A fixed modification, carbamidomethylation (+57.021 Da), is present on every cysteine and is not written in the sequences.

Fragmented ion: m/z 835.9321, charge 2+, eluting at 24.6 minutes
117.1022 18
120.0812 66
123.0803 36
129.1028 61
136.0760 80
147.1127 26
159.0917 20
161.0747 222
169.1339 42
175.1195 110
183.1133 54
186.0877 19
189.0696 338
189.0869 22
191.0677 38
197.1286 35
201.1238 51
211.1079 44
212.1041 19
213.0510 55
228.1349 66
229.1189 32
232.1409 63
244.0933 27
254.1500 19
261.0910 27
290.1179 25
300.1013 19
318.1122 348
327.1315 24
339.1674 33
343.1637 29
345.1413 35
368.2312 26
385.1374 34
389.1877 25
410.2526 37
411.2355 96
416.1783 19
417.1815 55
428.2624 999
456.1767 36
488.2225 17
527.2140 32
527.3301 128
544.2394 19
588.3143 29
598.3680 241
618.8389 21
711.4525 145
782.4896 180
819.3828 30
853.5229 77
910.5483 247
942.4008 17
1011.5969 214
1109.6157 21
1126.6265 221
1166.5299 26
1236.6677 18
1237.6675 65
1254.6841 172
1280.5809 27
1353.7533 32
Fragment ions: y4 428.26; b3 318.11; b2 189.07; y10 910.55; y6 598.37; a2 161.07; y12 1126.63; y11 1011.60; y8 782.49; y13 1254.68; y7 711.45; y5 527.33; y1 175.12; y4-NH3 411.24; y9 853.52; internal VQ 228.13; y2 232.14; b4 417.18; internal EV-CO 201.12; internal EV-H2O 211.11; internal VP-CO 169.13; y4-H2O 410.25; internal VP 197.13; internal QDT 345.14; internal EV 229.12; y14 1353.75; internal VQD 343.16; internal QD 244.09; internal ME 261.09; a3 290.12; a4 389.19; internal QDT-H2O 327.13; y13-H2O(2+) 618.84; internal PVG 254.15; b3-H2O 300.10; y13-H2O 1236.67; b10-H2O 942.40
Peptide matches:
1) GMEVQDTGAAIAVPVGR (99%)
Chemical formula: C70H119N21O24S
Calculated monoisotopic mass: 1669.8458 Da
Explained intensity: 83%
Bond coverage: 14 of 16
Protein match: ATP synthase subunit beta (atpD, A0A0K2G7Z8)
Location: 74-90
Taxon: Nitrospira moscoviensis
Order taken from the database: G1-M2, P14-V15

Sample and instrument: The specimen is from Nitrospira moscoviensis. Experimental condition: strain: M-1; genome: NZ_CP011801.1; material: cells; medium: NOB mineral salts medium with nitrite; setting: membrane bioreactor, steady state; extract: membrane protein fraction (DDM solubilised). Proteolysis was carried out with trypsin. These spectra were measured on Q Exactive.